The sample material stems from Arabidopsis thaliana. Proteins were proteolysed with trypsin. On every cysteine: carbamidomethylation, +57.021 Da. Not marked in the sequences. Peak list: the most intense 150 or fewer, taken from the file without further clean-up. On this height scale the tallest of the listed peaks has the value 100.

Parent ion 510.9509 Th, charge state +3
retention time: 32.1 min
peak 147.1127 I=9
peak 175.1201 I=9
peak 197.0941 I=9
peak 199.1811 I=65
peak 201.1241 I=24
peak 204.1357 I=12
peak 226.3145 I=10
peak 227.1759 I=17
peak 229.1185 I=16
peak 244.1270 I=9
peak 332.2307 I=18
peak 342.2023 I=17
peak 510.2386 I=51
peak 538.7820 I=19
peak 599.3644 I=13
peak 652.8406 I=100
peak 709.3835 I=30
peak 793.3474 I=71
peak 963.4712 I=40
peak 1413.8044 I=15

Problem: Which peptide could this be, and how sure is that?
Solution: ILDIISEKDGDKGK 0.99

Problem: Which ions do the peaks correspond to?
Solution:
y1 147.1127
y2 204.1357
y3 332.2307
y9 963.4712
y10^2 538.7820
y12^2 652.8406
y13^2 709.3835
b2 227.1759
b3 342.2023
y5-NH3^2 244.1270
a2 199.1811
int(IS) 201.1241
int(LD) 229.1185

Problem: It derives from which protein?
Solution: Uncharacterized protein AT4g08720 (At4g08720, Q9LDY3), residues 763 to 776; number of other genes with the same peptide: 1.

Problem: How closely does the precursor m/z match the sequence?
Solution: Compared with the calculated m/z (510.9506), the error amounts to +0.5 ppm.